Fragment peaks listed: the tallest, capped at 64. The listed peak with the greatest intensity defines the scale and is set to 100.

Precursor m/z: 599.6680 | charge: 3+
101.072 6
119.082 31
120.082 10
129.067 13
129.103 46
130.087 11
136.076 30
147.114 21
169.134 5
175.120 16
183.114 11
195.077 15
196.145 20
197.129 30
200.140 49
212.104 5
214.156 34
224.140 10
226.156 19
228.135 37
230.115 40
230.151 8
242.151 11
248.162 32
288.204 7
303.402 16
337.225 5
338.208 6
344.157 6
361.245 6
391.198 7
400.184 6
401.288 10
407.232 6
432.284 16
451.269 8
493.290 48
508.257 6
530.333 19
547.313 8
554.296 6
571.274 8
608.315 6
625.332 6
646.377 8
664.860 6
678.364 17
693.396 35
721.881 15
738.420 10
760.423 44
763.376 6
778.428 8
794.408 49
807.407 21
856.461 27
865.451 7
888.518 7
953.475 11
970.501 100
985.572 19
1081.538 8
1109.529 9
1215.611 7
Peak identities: 794.408 b7-H2O, 493.290 y9^2, 129.103 y1-H2O, 760.423 y7, 214.156 a2, 248.162 y2, 147.114 y1, 985.572 y9, 432.284 y4, 721.881 y13^2, 130.087 y1-NH3, 242.151 b2, 224.140 b2-H2O, 547.313 y5, 451.269 b4-H2O, 646.377 y6, 230.151 y2-H2O, 778.428 y14^2, 888.518 y8, 361.245 y3, 608.315 y11^2, 554.296 int PKNVD, 338.208 b3-NH3, 664.860 y12^2, 400.184 int NVDA, 625.332 int PKNVDA, 101.072 a1, 337.225 b3-H2O
Peptide candidates:
- QILNIDDPKNVDAITK (prob. 99%)
Calculated monoisotopic mass: 1795.9680 Da | Precursor error: +7.9 ppm | Cleavages seen: 13 of 15 | Protein's organism: Drosophila melanogaster

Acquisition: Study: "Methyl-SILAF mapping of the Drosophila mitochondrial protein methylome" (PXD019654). Organism: Drosophila melanogaster. Peptides were produced with trypsin as the protease. Fragmentation by HCD.